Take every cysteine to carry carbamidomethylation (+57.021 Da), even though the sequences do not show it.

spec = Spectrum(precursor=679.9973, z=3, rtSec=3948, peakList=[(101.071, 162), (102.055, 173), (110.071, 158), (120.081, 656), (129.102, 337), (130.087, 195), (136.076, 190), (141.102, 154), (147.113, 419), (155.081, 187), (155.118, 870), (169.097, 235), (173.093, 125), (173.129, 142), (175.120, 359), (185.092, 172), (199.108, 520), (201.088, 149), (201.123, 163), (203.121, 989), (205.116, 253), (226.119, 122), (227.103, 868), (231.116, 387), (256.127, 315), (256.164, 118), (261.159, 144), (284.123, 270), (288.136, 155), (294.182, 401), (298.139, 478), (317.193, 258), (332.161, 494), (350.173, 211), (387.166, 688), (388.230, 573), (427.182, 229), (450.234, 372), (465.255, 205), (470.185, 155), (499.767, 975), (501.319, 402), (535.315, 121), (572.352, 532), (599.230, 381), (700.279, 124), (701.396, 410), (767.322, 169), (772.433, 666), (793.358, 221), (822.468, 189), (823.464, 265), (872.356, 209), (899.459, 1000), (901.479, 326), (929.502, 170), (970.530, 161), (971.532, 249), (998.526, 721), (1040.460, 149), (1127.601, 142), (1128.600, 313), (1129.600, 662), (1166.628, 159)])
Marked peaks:
175.12 y1 +R
317.19 y3 +AA
388.23 y4 +A
501.32 y5 +L
572.35 y6 +A
701.40 y7 +E
772.43 y8 +A
901.48 y9 +E
998.53 y10 +P
499.77 y10++
1166.63 y12 +PA
173.09 b2 +AT
872.36 b9
1040.46 b11 +PA
155.08 b2-H2O
256.13 b3-H2O
256.16 int ALA
284.12 int PAD
298.14 int EPA
427.18 int EEPA
599.23 int PADGEE
102.06 Imm-E
Best match: ATTPADGEEPAPEAEALAAAR
Match probability: 99%
Next best: none in contention
Modified residues: none; Precursor error: +2.4 ppm; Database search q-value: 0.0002; Source protein: EKC/KEOPS complex subunit TP53RK (TP53RK, Q96S44); Organism: Homo sapiens

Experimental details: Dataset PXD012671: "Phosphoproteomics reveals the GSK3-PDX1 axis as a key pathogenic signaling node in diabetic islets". Organisms in this study: Homo sapiens and Mus musculus. The sample: material: pancreatic islets. The protein sample was treated with trypsin for digestion. Spectra were recorded on Q Exactive using HCD fragmentation.